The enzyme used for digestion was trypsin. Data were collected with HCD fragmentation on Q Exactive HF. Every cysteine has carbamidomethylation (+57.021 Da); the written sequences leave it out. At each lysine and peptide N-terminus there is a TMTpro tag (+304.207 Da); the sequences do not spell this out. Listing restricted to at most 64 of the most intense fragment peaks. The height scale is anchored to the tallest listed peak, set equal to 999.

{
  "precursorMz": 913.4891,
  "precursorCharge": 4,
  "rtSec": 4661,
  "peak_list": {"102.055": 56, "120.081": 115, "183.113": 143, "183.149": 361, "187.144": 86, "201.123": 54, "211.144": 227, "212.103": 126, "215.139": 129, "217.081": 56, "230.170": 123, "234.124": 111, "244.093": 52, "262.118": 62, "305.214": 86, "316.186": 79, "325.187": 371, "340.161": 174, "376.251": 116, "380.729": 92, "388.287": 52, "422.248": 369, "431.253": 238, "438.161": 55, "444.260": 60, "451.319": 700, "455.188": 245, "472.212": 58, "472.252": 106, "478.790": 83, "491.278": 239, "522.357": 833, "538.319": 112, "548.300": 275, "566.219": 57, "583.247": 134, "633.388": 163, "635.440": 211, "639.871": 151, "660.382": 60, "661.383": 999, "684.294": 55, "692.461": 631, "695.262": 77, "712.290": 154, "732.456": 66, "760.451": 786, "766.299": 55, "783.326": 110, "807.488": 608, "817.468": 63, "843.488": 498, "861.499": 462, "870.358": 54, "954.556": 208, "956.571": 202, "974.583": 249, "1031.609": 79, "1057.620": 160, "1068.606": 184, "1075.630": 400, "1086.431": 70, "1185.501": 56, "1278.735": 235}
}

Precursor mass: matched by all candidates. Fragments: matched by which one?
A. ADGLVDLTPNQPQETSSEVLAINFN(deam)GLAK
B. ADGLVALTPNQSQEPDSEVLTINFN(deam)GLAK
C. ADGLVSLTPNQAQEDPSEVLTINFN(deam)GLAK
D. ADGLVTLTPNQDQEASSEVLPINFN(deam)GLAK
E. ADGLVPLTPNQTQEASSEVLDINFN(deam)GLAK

Answer: D
Counting the matched b and y ions gives 12 for A, 12 for B, 12 for C, 17 for D and 12 for E.

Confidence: 99%
Peak identities: immonium E 102.06, immonium F 120.08, int(VT-H2O) 183.11, int(LP-CO) 183.15, int(TL-CO) 187.14, int(VT) 201.12, int(LP) 211.14, int(PN) 212.10, int(TL) 215.14, int(SE) 217.08, int(NF-CO) 234.12, int(QD) 244.09, int(NF) 262.12, whole tag 305.21, int(TLT) 316.19, int(PIN) 325.19, int(PNQ) 340.16, b(1) 376.25, y(1) 451.32, int(PNQD) 455.19, int(PINF) 472.25, b(2) 491.28, y(2) 522.36, b(3) 548.30, int(PNQDQ) 583.25, a(4) 633.39, y(3) 635.44, y(9)^2 639.87, b(4) 661.38, y(4) 692.46, int(PNQDQE) 712.29, a(5) 732.46, b(5) 760.45, y(5) 807.49, b(6)-H2O 843.49, b(6) 861.50, y(6) 954.56, b(7)-H2O 956.57, b(7) 974.58, b(8)-H2O 1057.62, y(7) 1068.61, b(8) 1075.63, y(9) 1278.74